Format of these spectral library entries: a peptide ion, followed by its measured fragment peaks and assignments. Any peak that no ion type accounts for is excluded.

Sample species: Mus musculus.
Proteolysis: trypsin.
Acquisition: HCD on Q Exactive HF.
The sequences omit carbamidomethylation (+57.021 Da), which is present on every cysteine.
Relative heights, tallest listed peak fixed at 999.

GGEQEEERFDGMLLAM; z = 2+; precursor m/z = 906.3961
1591.708 180 b14
1478.613 716 b13
1450.620 463 a13
1365.533 999 b12
1337.537 247 a12
1234.490 368 b11
1177.466 360 b10
915.383 155 b8
739.813 50 b13^2+
730.807 49 b13-H2O^2+
683.273 121 b12^2+
617.745 133 b11^2+
608.745 133 b11-H2O^2+
334.177 91 y3
304.094 106 internal DGM
302.151 112 internal GML
258.107 131 internal EQ
244.091 163 b3
240.097 49 internal EQ-H2O
227.174 271 internal LL
221.094 499 y2
216.097 83 a3
199.179 232 internal LL-CO
189.068 49 internal GM
187.070 92 internal GE
185.128 313 internal LA
157.133 182 internal LA-CO
150.058 538 y1
120.080 195 imm. F
How sure: 0.98

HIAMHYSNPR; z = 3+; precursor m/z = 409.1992
904.403 42 y7
773.370 211 y6
636.307 999 y5
473.245 925 y4
453.226 399 b4
425.232 159 a4
387.185 350 y6^2+
386.213 142 y3
369.185 98 y3-NH3
340.141 100 internal AMH
322.186 569 b3
304.176 384 b3-H2O
301.127 104 internal HY
295.645 152 b5^2+
272.171 278 y2
269.106 94 internal MH
255.144 513 y2-NH3
251.150 473 b2
223.155 806 a2
185.128 95 internal IA
175.118 751 y1
158.092 160 y1-NH3
157.133 111 internal IA-CO
136.075 786 imm. Y
How sure: 0.99

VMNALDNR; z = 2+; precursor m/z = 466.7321
833.388 262 y7
816.363 38 y7-NH3
702.350 999 y6
685.326 205 y6-NH3
588.308 303 y5
517.273 152 y4
500.238 77 y4-NH3
404.186 189 y3
387.160 74 y3-NH3
345.158 42 b3
289.161 971 y2
272.133 181 y2-NH3
246.091 107 internal MN
231.114 174 b2
229.117 35 internal LD
203.121 863 a2
201.122 115 internal LD-CO
186.087 109 internal NA
185.128 29 internal AL
175.118 671 y1
158.090 193 y1-NH3
How sure: 0.99

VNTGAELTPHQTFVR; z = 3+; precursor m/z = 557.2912
1098.592 128 y9
985.517 283 y8
884.471 999 y7
787.416 190 y6
650.359 345 y5
442.739 271 y7^2+
394.211 302 y6^2+
359.153 94 internal TGAE
258.106 144 internal GAE
230.113 179 internal TGA
214.118 340 b2
212.101 87 internal TGA-H2O
197.091 204 b2-NH3
186.123 107 a2
175.118 650 y1
158.092 103 y1-NH3
120.081 303 imm. F
How sure: 0.99

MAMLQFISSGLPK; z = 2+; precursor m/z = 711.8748
976.542 197 y9
959.516 96 y9-NH3
848.485 329 y8
701.414 210 y7
588.334 259 y6
501.303 117 y5
373.189 100 internal MLQ
357.249 106 y3
334.123 474 b3
258.146 114 internal SGL
244.165 999 y2
226.154 197 y2-H2O
203.084 965 b2
175.090 419 a2
147.112 280 y1
130.085 153 y1-NH3
129.102 384 y1-H2O
120.081 467 imm. F
How sure: 0.99

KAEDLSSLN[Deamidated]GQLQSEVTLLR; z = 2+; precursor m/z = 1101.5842
1758.944 96 y16
1645.869 444 y15
1558.827 365 y14
1471.780 217 y13
1358.722 999 y12
1341.690 65 y12-NH3
1243.696 834 y11
1144.542 72 b11
1058.616 123 y9
959.465 401 b9
945.519 89 y8
844.432 228 b8
817.482 172 y7
731.357 63 b7
644.320 224 b6
601.401 99 y5
557.288 253 b5
502.332 80 y4
444.205 381 b4
426.196 93 b4-H2O
329.179 115 b3
316.114 84 internal AED
288.199 102 y2
201.122 75 internal LS
175.119 532 y1
How sure: 0.99